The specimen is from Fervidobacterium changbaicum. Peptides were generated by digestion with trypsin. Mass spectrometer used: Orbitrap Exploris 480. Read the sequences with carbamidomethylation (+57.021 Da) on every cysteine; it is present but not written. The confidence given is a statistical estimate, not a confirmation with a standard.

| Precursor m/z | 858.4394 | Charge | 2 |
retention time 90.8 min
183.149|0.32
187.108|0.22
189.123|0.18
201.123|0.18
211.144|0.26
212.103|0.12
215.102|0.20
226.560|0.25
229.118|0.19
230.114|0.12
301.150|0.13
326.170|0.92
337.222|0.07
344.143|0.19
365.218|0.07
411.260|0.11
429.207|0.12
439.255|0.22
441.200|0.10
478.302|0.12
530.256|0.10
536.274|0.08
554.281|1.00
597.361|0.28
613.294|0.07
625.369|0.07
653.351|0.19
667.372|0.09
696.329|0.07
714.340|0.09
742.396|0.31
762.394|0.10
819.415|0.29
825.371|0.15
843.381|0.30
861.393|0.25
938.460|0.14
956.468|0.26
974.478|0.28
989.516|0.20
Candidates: {"ASAAQTTTEIPIDIDVA": "highly likely, 90%"}
Theoretical neutral mass: 1714.8625 Da
Error: +1.0 ppm
Bond coverage: 7 of 16
Neutral mass: 1714.864 Da
Cleavage: one end was not made by the enzyme
Assigned peaks: 554.281 = int. PIDID; 326.170 = int. PID; 742.396 = y_7; 843.381 = b_9-H2O; 974.478 = b_10; 956.468 = b_10-H2O; 861.393 = b_9; 439.255 = int. IPID; 344.143 = int. DID; 653.351 = int. PIDIDV; 189.123 = y_2; 301.150 = b_4; 212.103 = b_3-H2O; 429.207 = b_5; 230.114 = b_3; 530.256 = b_6; 714.340 = b_8-H2O; 613.294 = b_7-H2O